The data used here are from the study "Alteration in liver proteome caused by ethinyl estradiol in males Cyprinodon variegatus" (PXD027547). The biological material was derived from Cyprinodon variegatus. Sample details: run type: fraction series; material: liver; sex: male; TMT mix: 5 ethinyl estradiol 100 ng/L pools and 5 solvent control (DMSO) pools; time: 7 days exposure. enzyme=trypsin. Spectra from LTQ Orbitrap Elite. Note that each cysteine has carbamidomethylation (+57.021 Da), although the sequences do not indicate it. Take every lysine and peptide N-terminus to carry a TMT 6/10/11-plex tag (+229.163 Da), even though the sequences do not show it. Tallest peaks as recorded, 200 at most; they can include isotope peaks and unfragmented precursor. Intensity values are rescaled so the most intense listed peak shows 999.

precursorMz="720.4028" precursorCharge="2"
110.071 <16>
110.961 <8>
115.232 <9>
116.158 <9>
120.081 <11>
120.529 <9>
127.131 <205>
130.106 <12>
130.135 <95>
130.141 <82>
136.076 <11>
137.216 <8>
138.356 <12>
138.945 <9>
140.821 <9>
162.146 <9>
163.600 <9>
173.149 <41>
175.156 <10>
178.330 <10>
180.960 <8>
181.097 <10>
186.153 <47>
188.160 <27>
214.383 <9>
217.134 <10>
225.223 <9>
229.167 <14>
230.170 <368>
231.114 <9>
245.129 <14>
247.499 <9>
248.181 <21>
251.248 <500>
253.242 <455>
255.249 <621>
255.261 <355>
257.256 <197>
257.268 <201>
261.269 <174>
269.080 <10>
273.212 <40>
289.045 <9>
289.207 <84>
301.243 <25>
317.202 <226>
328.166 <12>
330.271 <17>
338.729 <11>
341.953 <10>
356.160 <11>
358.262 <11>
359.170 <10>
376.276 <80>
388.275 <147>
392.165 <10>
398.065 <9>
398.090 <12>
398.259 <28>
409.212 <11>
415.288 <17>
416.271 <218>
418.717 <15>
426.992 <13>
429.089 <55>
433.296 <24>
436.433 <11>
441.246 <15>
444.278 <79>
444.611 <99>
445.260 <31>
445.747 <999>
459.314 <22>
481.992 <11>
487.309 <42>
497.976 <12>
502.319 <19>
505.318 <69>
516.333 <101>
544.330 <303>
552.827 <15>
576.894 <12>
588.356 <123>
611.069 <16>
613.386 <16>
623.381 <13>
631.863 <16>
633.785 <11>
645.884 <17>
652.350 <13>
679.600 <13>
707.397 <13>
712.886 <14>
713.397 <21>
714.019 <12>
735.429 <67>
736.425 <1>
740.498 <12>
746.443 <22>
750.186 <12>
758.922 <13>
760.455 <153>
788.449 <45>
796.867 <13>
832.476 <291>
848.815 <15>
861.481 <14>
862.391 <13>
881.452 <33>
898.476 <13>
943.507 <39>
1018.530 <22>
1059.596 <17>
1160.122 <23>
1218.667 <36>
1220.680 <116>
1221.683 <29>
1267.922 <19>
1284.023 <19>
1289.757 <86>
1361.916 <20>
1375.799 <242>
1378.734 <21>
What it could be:
* SVQPFM[+15.9949]EK | secure, 98%
PTMs: oxidation on M6
Error: +1.0 ppm
Intensity explained: 33%
Bonds covered: 6 of 7
Precursor neutral mass: 1438.791 Da
Order taken from the database: P4-F5
Interpreted peaks: imm. F at 120.081 | reporter at 127.131 | reporter at 130.135 | reporter at 130.141 | cleaved tag at 230.170 | a1 at 289.207 | b1 at 317.202 | y1 at 376.276 | a2 at 388.275 | b2-H2O at 398.259 | b2 at 416.271 | y2-H2O at 487.309 | y2 at 505.318 | a3 at 516.333 | b3 at 544.330 | y3-CH4SO at 588.356 | y3 at 652.350 | y4-CH4SO at 735.429 | y4-CH4SO iso1 at 736.425 | a5 at 760.455 | b5 at 788.449 | y5-CH4SO at 832.476